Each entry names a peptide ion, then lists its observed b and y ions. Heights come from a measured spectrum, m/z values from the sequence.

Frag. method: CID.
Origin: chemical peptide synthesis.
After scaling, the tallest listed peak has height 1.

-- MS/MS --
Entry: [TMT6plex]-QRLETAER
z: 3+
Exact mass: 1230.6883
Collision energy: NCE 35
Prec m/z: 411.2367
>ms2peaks
'175.1190': 0.260 [y1+]
'188.1030': 0.010 [y3++]
'238.6268': 0.010 [y4++]
'257.6686': 0.130 [b2++]
'303.1481': 1.000 [y5++]
'304.1616': 0.240 [y2+]
'314.2106': 0.030 [b3++]
'358.2288': 0.090 [b1+]
'359.6901': 0.050 [y6++]
'375.1987': 0.160 [y3+]
'378.7319': 0.290 [b4++]
'429.2558': 0.150 [b5++]
'437.7407': 0.040 [y7++]
'464.7743': 0.360 [b6++]
'476.2463': 0.310 [y4+]
'514.3299': 0.010 [b2+]
'529.2956': 0.710 [b7++]
'605.2889': 0.100 [y5+]
'718.3730': 0.060 [y6+]

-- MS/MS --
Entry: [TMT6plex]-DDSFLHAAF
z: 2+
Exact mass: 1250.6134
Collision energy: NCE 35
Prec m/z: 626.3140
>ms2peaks
'445.2194': 0.040 [y4+]
'460.2241': 0.050 [b2+]
'472.7374': 0.770 [b6++]
'508.2560': 1.000 [b7++]
'543.7745': 0.940 [b8++]
'694.3245': 0.050 [b4+]
'792.4039': 0.020 [y7+]
'807.4086': 0.370 [b5+]
'944.4675': 0.040 [b6+]

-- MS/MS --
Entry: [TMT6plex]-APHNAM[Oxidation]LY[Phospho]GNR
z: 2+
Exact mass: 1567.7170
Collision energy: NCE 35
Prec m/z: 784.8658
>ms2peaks
'289.1619': 0.020 [y2+]
'301.2073': 0.800 [b1+]
'346.1833': 0.060 [y3+]
'360.7032': 0.020 [b5++]
'398.2601': 0.030 [b2+]
'434.2209': 0.020 [b6++]
'460.6884': 0.010 [y7++]
'490.7629': 0.030 [b7++]
'517.7099': 0.040 [y8++]
'535.3190': 0.220 [b3+]
'586.2393': 0.070 [y9++]
'589.2130': 0.110 [y4+]
'612.2777': 0.060 [b8++]
'634.7657': 0.540 [y10++]
'640.7885': 0.020 [b9++]
'649.3619': 0.210 [b4+]
'697.8099': 0.120 [b10++]
'702.2971': 0.130 [y5+]
'720.3990': 0.290 [b5+]
'849.3325': 0.120 [y6+]
'867.4344': 0.050 [b6+]
'920.3696': 0.170 [y7+]
'980.5185': 0.070 [b7+]
'1034.4125': 0.240 [y8+]
'1171.4714': 0.140 [y9+]
'1223.5482': 0.060 [b8+]
'1268.5242': 1.000 [y10+]
'1280.5696': 0.040 [b9+]
'1394.6125': 0.110 [b10+]

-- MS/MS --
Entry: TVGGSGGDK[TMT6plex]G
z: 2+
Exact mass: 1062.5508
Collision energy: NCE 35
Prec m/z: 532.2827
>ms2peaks
'201.1234': 0.070 [b2+]
'258.1448': 0.020 [b3+]
'315.1663': 0.030 [b4+]
'375.2032': 0.070 [y6++]
'402.1983': 0.040 [b5+]
'403.7139': 0.040 [y7++]
'432.2246': 1.000 [y8++]
'433.2972': 0.190 [y2+]
'459.2198': 0.030 [b6+]
'481.7589': 0.070 [y9++]
'494.7667': 0.260 [b9++]
'516.2413': 0.180 [b7+]
'548.3242': 0.080 [y3+]
'605.3456': 0.140 [y4+]
'631.2682': 0.030 [b8+]
'662.3671': 0.230 [y5+]
'749.3991': 0.100 [y6+]
'806.4205': 0.050 [y7+]
'863.4420': 0.410 [y8+]

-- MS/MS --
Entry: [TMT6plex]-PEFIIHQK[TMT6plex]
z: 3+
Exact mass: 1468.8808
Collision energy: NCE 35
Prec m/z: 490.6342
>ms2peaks
'252.6708': 0.010 [y2++]
'321.2003': 0.810 [y3++]
'376.2757': 0.770 [y1+]
'377.7423': 0.200 [y4++]
'434.2843': 0.010 [y5++]
'456.2656': 0.110 [b2+]
'483.7841': 0.190 [b6++]
'504.3343': 1.000 [y2+]
'507.8185': 0.080 [y6++]
'547.8134': 0.350 [b7++]
'572.3398': 0.010 [y7++]
'603.3340': 0.230 [b3+]
'641.3932': 0.460 [y3+]
'716.4180': 0.590 [b4+]
'754.4773': 0.050 [y4+]
'829.5021': 0.920 [b5+]
'966.5610': 0.030 [b6+]

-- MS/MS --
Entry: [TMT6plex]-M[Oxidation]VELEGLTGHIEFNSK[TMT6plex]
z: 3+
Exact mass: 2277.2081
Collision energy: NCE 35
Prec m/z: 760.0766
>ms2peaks
'376.2757': 0.150 [y1+]
'463.3078': 0.150 [y2+]
'552.3060': 0.150 [y7++]
'577.3507': 0.250 [y3+]
'580.8167': 0.100 [y8++]
'605.3166': 0.050 [b3+]
'631.3406': 0.100 [y9++]
'656.8420': 0.800 [b10++]
'713.3841': 0.500 [b11++]
'716.3933': 0.250 [y11++]
'718.4007': 0.050 [b4+]
'724.4191': 0.500 [y4+]
'777.9054': 0.400 [b12++]
'837.4567': 0.150 [y13++]
'847.4433': 0.100 [b5+]
'851.4396': 0.200 [b13++]
'853.4617': 1.000 [y5+]
'904.4647': 0.100 [b6+]
'908.4611': 0.150 [b14++]
'951.5121': 0.100 [y15++]
'966.5458': 0.500 [y6+]
'1017.5488': 0.100 [b7+]
'1118.5964': 0.100 [b8+]
'1160.6261': 0.050 [y8+]
'1175.6179': 0.150 [b9+]

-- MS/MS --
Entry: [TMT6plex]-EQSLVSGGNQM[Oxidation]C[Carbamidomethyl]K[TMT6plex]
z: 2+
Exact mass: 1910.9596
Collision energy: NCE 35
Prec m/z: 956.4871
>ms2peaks
'359.2128': 0.010 [b1+]
'376.2757': 0.010 [y1+]
'487.2714': 0.020 [b2+]
'536.3064': 0.010 [y2+]
'574.3034': 0.020 [b3+]
'687.3875': 0.050 [b4+]
'786.4559': 0.090 [b5+]
'873.4879': 0.030 [b6+]
'925.4433': 1.000 [y5+]
'930.5094': 0.010 [b7+]
'1039.4862': 0.020 [y7+]
'1126.5182': 0.050 [y8+]
'1225.5867': 0.030 [y9+]
'1425.7028': 0.010 [y11+]

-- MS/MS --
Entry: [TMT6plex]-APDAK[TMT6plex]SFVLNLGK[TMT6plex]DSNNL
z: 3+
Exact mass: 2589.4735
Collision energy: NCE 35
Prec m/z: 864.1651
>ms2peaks
'301.2073': 0.141 [b1+]
'471.2946': 0.077 [b5++]
'513.2870': 0.500 [b3+]
'514.8107': 0.205 [b6++]
'545.3087': 0.013 [y8++]
'584.3242': 0.038 [b4+]
'588.3448': 0.359 [b7++]
'637.8791': 0.372 [b8++]
'694.4211': 0.346 [b9++]
'708.4064': 0.013 [y11++]
'751.4426': 0.718 [b10++]
'781.9406': 0.013 [y12++]
'807.9846': 0.475 [b11++]
'825.4567': 0.026 [y13++]
'836.4954': 0.141 [b12++]
'919.5046': 0.051 [y6+]
'941.5820': 0.038 [b5+]
'976.5261': 0.410 [y7+]
'1004.0856': 0.051 [y14++]
'1015.1243': 0.064 [b13++]
'1039.6041': 1.000 [y15++]
'1072.6378': 0.090 [b14++]
'1089.6101': 0.180 [y8+]
'1097.1177': 0.026 [y16++]
'1116.1538': 0.064 [b15++]
'1145.6440': 0.654 [y17++]
'1173.1753': 0.038 [b16++]
'1175.6825': 0.026 [b7+]
'1203.6531': 0.218 [y9+]
'1274.7509': 0.051 [b8+]
'1316.7372': 0.180 [y10+]
'1387.8350': 0.026 [b9+]
'1415.8055': 0.051 [y11+]
'1501.8779': 0.013 [b10+]
'1562.8740': 0.013 [y12+]
'1649.9060': 0.026 [y13+]

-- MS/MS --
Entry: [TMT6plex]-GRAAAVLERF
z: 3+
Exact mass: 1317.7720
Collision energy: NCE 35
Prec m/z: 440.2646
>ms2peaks
'222.1500': 0.222 [b2++]
'322.1874': 0.444 [y2+]
'378.2399': 0.222 [b6++]
'451.2299': 0.111 [y3+]
'499.3032': 1.000 [b8++]
'564.3140': 0.444 [y4+]
'663.3824': 0.222 [y5+]

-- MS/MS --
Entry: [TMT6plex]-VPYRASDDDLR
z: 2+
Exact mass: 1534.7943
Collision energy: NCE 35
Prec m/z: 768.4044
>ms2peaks
'288.2030': 0.660 [y2+]
'329.2386': 0.050 [b1+]
'403.2299': 0.110 [y3+]
'509.7796': 0.020 [b7++]
'518.2569': 0.200 [y4+]
'567.2931': 0.020 [b8++]
'604.2888': 0.030 [y10++]
'624.8065': 0.030 [b9++]
'633.2839': 0.020 [y5+]
'681.3486': 0.030 [b10++]
'720.3159': 0.020 [y6+]
'745.4558': 0.070 [b4+]
'791.3530': 0.020 [y7+]
'903.5250': 0.010 [b6+]
'1018.5519': 0.380 [b7+]
'1133.5789': 0.230 [b8+]
'1207.5702': 0.020 [y10+]
'1248.6058': 1.000 [b9+]
'1361.6898': 0.040 [b10+]

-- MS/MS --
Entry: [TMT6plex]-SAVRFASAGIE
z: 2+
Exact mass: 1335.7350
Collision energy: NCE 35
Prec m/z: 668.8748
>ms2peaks
'261.1445': 0.020 [y2+]
'317.2022': 0.050 [b1+]
'318.1660': 0.020 [y3+]
'388.2393': 0.050 [b2+]
'389.2031': 0.020 [y4+]
'395.7423': 0.030 [b5++]
'431.2608': 0.070 [b6++]
'474.7769': 0.100 [b7++]
'476.2351': 0.030 [y5+]
'487.3078': 0.100 [b3+]
'510.2954': 0.140 [b8++]
'538.8062': 0.990 [b9++]
'547.2722': 0.040 [y6+]
'595.3481': 1.000 [b10++]
'643.4089': 0.080 [b4+]
'790.4773': 0.020 [b5+]
'850.4418': 0.060 [y8+]
'861.5144': 0.050 [b6+]
'948.5464': 0.020 [b7+]
'949.5101': 0.080 [y9+]
'1019.5836': 0.050 [b8+]
'1020.5472': 0.100 [y10+]
'1076.6050': 0.210 [b9+]
'1189.6891': 0.040 [b10+]